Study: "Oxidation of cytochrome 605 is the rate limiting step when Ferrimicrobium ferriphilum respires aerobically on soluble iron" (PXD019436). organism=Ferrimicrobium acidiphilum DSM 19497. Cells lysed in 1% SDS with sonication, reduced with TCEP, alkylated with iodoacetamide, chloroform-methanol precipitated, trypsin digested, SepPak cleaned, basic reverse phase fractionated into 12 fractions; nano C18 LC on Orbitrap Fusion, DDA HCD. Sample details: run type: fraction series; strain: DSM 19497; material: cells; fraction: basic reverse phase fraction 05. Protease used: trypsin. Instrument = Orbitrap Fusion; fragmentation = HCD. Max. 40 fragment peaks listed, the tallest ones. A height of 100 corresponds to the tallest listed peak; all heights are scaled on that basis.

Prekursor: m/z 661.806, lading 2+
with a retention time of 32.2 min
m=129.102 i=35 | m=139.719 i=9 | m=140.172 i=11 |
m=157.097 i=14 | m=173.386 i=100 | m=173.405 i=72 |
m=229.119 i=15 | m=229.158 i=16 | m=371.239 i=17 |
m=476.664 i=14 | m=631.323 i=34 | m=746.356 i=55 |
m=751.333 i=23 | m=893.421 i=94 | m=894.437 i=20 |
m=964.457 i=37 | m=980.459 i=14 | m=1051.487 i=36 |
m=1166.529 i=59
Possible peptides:
#1 GVDSAFDMEPVR - 0.99
Theoretical neutral mass: 1321.5973 Da
Backbone bonds with an ion: 7 of 11
Observed mass: 1321.597 Da
Order not fixed by the main ion series: G1-V2, M8-E9, P10-R12
Peaks accounted for:
* 129.102 = a2
* 157.097 = b2
* 371.239 = y3
* 631.323 = y5
* 746.356 = y6
* 893.421 = y7
* 964.457 = y8
* 1051.487 = y9